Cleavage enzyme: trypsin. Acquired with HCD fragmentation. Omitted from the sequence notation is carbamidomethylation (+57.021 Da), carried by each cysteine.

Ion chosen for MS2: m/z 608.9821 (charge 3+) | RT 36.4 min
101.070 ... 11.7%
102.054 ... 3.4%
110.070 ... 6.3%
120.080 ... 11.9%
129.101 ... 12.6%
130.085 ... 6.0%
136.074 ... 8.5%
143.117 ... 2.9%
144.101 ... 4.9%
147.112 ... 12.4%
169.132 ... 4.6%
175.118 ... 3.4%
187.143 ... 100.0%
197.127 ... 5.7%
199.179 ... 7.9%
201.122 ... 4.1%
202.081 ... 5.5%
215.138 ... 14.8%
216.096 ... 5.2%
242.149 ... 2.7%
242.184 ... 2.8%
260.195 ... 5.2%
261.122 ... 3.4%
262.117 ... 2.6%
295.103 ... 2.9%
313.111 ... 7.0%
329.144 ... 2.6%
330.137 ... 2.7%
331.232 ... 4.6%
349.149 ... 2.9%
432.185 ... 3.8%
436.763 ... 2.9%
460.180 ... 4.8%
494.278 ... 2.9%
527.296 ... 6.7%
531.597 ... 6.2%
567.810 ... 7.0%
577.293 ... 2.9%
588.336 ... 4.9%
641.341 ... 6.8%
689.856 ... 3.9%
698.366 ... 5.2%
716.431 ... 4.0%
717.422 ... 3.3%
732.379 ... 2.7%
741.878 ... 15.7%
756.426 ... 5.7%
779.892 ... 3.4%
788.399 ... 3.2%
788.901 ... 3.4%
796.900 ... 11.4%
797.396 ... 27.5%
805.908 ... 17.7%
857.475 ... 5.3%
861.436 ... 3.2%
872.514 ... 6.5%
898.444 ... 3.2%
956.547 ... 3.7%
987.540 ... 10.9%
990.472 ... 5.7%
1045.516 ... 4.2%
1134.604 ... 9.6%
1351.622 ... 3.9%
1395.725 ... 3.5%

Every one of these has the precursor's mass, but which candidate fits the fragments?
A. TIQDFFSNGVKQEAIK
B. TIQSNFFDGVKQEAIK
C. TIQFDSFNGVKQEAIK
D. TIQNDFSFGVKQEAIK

TIQSNFFDGVKQEAIK, choice B. Count the b and y ions that match: 10 for A, 17 for B, 10 for C and 10 for D.

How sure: 99%
What each peak is:
147.112	y1
260.195	y2
331.232	y3
588.336	y5
716.431	y6
872.514	y8
436.763	y8++
987.540	y9
494.278	y9++
1134.604	y10
567.810	y10++
641.341	y11++
1395.725	y12
698.366	y12++
741.878	y13++
805.908	y14++
215.138	b2
129.101	y1-H2O
130.085	y1-NH3
242.184	y2-H2O
689.856	y12-NH3++
796.900	y14-H2O++
797.396	y14-NH3++
197.127	b2-H2O
187.143	a2
202.081	internal SN
216.096	internal QS
242.149	internal IQ
262.117	internal NF
329.144	internal QEA
330.137	internal QSN
349.149	internal SNF
101.070	immonium Q
102.054	immonium E
120.080	immonium F